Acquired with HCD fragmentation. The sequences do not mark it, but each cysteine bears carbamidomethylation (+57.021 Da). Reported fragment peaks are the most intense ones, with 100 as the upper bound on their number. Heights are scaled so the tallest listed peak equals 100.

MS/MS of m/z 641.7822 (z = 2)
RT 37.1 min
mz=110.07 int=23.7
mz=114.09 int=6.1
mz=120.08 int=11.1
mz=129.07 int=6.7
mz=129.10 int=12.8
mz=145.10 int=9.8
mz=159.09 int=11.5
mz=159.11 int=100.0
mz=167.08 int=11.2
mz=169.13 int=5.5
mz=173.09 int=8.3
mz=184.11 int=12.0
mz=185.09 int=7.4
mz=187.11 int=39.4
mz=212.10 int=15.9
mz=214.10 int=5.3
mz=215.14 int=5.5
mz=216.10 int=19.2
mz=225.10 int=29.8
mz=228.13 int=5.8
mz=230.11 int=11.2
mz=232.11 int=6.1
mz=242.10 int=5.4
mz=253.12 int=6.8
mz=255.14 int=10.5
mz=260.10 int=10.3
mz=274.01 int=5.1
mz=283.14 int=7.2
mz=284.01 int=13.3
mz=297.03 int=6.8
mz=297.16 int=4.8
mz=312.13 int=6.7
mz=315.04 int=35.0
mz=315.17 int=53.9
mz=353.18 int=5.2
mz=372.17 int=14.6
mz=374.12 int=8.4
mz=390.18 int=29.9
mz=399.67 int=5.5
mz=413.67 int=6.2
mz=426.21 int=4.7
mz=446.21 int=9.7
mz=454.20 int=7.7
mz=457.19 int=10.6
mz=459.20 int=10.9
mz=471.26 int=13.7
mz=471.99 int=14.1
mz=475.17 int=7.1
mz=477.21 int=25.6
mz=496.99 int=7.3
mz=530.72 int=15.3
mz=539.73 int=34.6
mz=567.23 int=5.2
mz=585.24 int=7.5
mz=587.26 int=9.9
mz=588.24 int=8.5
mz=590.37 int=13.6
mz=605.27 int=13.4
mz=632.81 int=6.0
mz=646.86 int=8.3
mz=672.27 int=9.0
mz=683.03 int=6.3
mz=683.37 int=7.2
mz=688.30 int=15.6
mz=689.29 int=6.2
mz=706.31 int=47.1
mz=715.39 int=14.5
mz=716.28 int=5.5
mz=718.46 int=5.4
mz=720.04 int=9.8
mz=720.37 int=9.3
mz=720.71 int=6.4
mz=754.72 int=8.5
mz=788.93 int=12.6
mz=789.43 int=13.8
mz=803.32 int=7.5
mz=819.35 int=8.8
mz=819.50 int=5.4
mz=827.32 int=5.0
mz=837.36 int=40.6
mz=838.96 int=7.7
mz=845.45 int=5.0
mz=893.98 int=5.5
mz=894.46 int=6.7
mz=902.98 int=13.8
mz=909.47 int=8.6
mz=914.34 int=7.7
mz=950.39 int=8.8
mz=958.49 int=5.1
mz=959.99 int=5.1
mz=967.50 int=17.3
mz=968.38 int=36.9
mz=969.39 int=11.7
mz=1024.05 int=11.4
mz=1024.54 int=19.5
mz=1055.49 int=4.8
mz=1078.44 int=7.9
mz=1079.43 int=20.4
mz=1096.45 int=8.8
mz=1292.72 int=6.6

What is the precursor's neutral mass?
1281.550 Da, found by subtracting 1.00728 from the m/z and multiplying the difference by 2.

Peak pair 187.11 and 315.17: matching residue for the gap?
Spacing 128.06 -> glutamine (Q), residue mass 128.06.

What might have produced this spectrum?
1. SVQMMTQSHSF [0.99]

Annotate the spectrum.
253.12 is y2 +SF, 390.18 is y3 +H, 477.21 is y4 +S, 605.27 is y5 +Q, 706.31 is y6 +T, 837.36 is y7 +M, 1096.45 is y9 +QM, 187.11 is b2 +SV, 315.17 is b3 +Q, 446.21 is b4 +M, 372.17 is y3-H2O, 459.20 is y4-H2O, 587.26 is y5-H2O, 588.24 is y5-NH3, 688.30 is y6-H2O, 689.29 is y6-NH3, 819.35 is y7-H2O, 950.39 is y8-H2O, 1078.44 is y9-H2O, 1079.43 is y9-NH3, 539.73 is y9-H2O++, 297.16 is b3-H2O, 159.11 is a2, 212.10 is internal TQ-H2O, 216.10 is internal QS, 225.10 is internal SH, 228.13 is internal VQ, 230.11 is internal TQ, 232.11 is internal QM-CO, 260.10 is internal QM, 312.13 is internal SHS, 454.20 is internal TQSH, 110.07 is Imm-H, 120.08 is Imm-F

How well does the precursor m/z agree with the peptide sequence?
The mass error is +1.3 ppm, as the calculated m/z is 641.7814.

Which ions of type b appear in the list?
b2, b3 and b4.

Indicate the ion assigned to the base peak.
mz=159.11; ion=a2; description=the first 2 residues (SV), charge 1+, minus CO